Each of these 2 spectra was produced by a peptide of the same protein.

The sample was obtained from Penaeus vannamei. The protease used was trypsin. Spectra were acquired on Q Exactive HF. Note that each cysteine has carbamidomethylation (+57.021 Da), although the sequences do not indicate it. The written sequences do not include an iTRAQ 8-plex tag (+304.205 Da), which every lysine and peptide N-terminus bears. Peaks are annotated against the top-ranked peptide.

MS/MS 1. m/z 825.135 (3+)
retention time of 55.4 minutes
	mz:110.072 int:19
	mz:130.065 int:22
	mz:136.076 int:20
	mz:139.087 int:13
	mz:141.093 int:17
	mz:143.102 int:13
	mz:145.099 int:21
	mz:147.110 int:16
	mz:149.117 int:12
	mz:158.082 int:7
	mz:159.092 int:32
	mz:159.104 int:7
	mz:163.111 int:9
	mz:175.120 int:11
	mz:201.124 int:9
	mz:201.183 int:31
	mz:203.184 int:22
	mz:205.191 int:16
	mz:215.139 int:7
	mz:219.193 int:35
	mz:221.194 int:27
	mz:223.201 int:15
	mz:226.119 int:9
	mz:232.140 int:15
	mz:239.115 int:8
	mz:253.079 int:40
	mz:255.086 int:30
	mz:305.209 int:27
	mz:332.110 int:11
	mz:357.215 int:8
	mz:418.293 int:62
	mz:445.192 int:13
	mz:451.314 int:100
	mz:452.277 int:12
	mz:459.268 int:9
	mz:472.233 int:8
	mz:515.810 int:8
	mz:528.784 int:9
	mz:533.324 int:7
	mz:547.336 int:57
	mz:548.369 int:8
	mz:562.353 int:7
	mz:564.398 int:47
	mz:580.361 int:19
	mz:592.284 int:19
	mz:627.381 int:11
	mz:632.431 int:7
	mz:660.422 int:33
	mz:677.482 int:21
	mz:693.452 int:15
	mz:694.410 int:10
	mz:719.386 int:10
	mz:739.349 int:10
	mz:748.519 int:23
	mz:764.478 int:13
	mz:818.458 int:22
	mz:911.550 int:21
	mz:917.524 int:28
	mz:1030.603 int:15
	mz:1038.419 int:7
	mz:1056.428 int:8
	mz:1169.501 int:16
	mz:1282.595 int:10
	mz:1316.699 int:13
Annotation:
- 451.314: y1
- 418.293: b1
- 917.524: b6
- 818.458: b5
- 911.550: y5
- 580.361: y2
- 693.452: y3
- 1030.603: b7
- 1316.699: b11
- 764.478: y4
- 719.386: b4
- 533.324: b2
- 562.353: y2-H2O
Assignment: LDEGVVIGDGGFVFALEK [99%]

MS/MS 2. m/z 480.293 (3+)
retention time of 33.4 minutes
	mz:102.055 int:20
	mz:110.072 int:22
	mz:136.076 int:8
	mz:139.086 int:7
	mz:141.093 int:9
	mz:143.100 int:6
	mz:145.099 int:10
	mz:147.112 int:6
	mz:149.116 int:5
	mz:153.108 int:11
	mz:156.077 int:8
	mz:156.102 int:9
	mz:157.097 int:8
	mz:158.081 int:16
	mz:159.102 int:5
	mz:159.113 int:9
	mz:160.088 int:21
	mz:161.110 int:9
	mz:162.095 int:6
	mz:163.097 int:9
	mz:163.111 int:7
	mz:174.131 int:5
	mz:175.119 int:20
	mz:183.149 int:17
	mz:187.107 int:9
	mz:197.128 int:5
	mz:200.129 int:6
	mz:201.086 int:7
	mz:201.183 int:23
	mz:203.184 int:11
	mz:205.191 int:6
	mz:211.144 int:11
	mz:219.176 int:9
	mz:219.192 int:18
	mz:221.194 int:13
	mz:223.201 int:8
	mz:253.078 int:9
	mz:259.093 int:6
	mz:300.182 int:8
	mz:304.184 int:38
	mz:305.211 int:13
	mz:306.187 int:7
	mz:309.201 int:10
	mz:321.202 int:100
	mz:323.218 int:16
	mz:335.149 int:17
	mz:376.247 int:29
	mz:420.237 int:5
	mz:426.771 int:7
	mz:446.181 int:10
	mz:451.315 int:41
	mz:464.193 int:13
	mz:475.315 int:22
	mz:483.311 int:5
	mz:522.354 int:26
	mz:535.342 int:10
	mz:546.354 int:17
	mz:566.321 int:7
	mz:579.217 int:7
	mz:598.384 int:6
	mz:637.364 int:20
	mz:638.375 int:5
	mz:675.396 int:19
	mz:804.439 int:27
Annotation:
- 451.315: y1
- 376.247: b1
- 804.439: b5
- 522.354: y2
- 475.315: b2
- 102.055: imm. E
- 675.396: b4
- 546.354: b3
- 305.211: whole tag
Assignment: AVAEELAK [99%]

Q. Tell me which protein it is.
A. Hcy-binding domain-containing protein (C7M84_014431, A0A3R7M573).

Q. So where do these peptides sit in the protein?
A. LDEGVVIGDGGFVFALEK (11-28), AVAEELAK (302-309).

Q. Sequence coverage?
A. A total of 26 of 397 residues (7%).